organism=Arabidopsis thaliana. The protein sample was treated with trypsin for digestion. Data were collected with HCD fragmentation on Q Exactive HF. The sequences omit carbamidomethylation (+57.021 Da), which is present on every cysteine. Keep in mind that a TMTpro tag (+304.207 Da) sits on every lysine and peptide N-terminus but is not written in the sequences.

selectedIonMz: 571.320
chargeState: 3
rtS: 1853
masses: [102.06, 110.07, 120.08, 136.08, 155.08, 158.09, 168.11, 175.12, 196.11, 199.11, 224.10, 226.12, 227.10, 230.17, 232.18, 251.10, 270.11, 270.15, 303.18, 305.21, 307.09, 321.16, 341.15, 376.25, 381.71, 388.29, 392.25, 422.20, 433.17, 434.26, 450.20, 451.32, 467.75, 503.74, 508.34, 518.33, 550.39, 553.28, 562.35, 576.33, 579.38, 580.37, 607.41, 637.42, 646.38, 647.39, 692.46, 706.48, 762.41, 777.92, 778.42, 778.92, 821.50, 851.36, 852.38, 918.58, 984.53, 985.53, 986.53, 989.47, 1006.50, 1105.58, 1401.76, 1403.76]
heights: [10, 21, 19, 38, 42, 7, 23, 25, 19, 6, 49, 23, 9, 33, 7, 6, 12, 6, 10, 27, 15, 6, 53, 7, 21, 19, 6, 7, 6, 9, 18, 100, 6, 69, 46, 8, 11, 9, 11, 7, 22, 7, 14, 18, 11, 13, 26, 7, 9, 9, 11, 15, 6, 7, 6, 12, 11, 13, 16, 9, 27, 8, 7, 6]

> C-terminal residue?
Lysine, written K.

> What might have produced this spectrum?
  RGEDEDVVGK - 0.99

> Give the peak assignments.
451.32 y1, 508.34 y2, 607.41 y3, 706.48 y4, 821.50 y5, 762.41 b4, 381.71 b4^2, 503.74 b6^2, 553.28 b7^2, 102.06 imm E, 305.21 whole tag

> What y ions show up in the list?
y1, y2, y3, y4 and y5.

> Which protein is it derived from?
Protein CHROMATIN REMODELING 19 (ETL1, Q9ZUL5), residues 146 to 155 (shared; other genes: 1).

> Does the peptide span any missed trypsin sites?
No cut occurred after R1, so the count is 1.

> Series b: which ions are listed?
b4, b6 and b7.